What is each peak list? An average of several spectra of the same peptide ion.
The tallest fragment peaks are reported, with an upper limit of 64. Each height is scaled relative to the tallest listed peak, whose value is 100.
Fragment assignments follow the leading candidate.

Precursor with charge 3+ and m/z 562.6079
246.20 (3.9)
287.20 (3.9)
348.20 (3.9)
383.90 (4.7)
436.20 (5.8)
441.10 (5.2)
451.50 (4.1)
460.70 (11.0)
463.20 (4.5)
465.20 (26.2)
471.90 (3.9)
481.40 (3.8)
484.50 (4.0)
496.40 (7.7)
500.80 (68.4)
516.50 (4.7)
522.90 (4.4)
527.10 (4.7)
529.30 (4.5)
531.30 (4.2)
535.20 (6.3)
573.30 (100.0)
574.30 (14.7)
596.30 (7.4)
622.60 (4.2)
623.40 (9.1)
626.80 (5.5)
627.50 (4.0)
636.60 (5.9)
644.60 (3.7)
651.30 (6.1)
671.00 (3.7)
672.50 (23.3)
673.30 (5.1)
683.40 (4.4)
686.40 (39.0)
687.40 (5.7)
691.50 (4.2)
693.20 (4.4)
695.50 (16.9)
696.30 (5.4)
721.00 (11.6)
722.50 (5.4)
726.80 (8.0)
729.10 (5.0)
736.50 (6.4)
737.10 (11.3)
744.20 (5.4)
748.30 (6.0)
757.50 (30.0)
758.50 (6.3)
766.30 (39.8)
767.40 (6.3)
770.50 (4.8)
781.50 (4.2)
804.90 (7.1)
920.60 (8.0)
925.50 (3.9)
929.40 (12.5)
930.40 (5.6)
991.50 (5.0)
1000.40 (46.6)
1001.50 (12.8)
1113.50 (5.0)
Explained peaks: 246.20 y2; 573.30 y5; 686.40 y6; 757.50 y7; 920.60 y8; 460.70 y8^2; 991.50 y9; 496.40 y9^2; 596.30 b5; 695.50 b6; 766.30 b7; 929.40 b8; 1000.40 b9; 500.80 b9^2; 1113.50 b10; 721.00 b13^2; 465.20 b8^2 or b4-H2O; 574.30 y5+i; 687.40 y6+i; 758.50 y7+i; 767.40 b7+i; 930.40 b8+i; 1001.50 b9+i
Sequence: M[Oxidation]GDYIVAYALPDDVK
Estimated probability: 0.99
Modified residues: oxidation on M1
Bond coverage: 7 of 14
Protein match: Quinoprotein glucose dehydrogenase (gcd, P15877)
Residues: 782-796
Stretches of unproven order: M1-I5, P11-D13, V14-K15

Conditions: Sample from Escherichia coli. Precursor fragmentation: CID. Fragments were measured at unit resolution, so match them within 0.5 m/z.